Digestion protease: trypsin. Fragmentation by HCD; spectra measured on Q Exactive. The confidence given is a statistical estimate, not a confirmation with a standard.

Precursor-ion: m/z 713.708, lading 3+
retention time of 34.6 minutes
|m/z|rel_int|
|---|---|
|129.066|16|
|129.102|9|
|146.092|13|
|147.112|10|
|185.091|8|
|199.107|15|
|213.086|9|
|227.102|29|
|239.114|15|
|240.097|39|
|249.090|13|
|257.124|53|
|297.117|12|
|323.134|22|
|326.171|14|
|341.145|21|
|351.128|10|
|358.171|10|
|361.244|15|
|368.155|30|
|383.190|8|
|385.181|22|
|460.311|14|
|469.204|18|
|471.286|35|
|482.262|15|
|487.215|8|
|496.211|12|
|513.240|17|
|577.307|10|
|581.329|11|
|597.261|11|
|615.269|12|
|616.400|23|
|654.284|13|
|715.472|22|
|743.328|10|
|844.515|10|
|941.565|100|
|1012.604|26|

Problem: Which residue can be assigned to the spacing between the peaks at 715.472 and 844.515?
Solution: Subtraction gives 129.043, which matches the residue mass of glutamate (E) (129.043).

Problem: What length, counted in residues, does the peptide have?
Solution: Its length is 20 residues.

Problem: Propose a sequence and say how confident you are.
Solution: ETQQQGAQQQAPEVGVVTLK - 99%

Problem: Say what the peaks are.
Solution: internal GA = 129.066; y(1)-H2O = 129.102; y(1) = 147.112; internal PE-CO = 199.107; b(2)-H2O = 213.086; internal PE = 227.102; internal QQ = 257.124; internal PEV = 326.171; b(3)-H2O = 341.145; internal TQQ = 358.171; y(3) = 361.244; internal PEVG = 383.190; internal QQQ = 385.181; y(4) = 460.311; b(4)-H2O = 469.204; y(9)(2+) = 471.286; internal PEVGV = 482.262; b(4) = 487.215; internal PEVGVV = 581.329; b(5)-H2O = 597.261; b(5) = 615.269; y(6) = 616.400; b(6)-H2O = 654.284; y(7) = 715.472; b(7) = 743.328; y(8) = 844.515; y(9) = 941.565; y(10) = 1012.604

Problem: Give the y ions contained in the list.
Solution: y1, y3, y4, y6, y7, y8, y9 and y10.